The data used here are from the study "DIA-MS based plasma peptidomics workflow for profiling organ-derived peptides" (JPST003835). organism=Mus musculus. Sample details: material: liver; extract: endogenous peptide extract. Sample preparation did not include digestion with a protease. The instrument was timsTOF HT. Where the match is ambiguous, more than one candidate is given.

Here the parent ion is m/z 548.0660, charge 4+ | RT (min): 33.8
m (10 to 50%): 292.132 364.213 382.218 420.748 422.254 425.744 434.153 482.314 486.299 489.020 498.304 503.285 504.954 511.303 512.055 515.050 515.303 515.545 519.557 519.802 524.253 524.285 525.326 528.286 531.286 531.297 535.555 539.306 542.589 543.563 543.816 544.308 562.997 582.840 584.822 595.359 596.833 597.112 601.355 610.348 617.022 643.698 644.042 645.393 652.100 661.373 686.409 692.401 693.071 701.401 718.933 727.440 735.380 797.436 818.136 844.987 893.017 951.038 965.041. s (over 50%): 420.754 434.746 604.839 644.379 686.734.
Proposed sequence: SGPKKQELLDALIRHLEKN [0.90]
Formula: C96H165N29O29
Calculated mass: 2188.2328 Da
Error: +1.0 ppm
Measured neutral mass: 2188.235 Da
Peak labels:
mz,ion
503.285,y4
604.839,y10++
661.373,y11++
701.401,y18+++
498.304,b5
434.746,b8++
562.997,b15+++
965.041,b17++
643.698,b17+++
686.409,b18+++
425.744,b8-H2O++
543.563,precursor-H2O++++
543.816,precursor-NH3++++